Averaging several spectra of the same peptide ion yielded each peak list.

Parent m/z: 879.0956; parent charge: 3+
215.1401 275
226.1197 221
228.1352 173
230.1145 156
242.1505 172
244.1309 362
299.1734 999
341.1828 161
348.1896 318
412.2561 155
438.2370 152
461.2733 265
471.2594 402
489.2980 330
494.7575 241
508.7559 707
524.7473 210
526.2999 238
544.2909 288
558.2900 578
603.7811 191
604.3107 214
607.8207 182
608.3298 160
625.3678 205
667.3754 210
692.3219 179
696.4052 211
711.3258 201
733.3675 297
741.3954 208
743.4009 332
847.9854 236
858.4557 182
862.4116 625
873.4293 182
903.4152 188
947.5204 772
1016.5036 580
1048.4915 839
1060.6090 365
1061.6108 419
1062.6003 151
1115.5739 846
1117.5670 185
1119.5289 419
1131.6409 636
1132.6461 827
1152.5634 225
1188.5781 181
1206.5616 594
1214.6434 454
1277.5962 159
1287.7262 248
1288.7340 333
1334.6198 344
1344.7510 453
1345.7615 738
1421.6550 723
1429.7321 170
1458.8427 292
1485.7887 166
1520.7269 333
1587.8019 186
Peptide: MEQFRPNLVVSGASAWEEDRWK
How sure: 99%
Mods: none
Monoisotopic mass: 2634.2649 Da
Bonds covered: 13 of 21
Protein match: Uncharacterized protein YcbX (ycbX, P75863)
Position in protein: 168-189
Taxon: Escherichia coli
Order not fixed by the main ion series: M1-R5, P6-N7, E18-D19, R20-K22
Peak assignments:
1115.57 b9
1048.49 y7
1421.66 y12
508.76 b8 2+
862.41 y6
1206.56 y9
1016.50 b8
558.29 b9 2+
1214.64 b10
1119.53 y8
244.13 int(VSG)
1334.62 y11
1520.73 y13
489.30 y3
733.37 y5
226.12 int(VSG-H2O)
524.75 y7 2+
711.33 y12 2+
603.78 y9 2+
903.42 b7
1587.80 b15
607.82 b10 2+
873.43 precursor-NH3 3+
692.32 b5
228.14 int(NL)
1429.73 b13
608.33 b10 2+ 13C
1277.60 y10
230.11 int(ASA)

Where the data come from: The specimen is from Escherichia coli. The fragments were produced by HCD.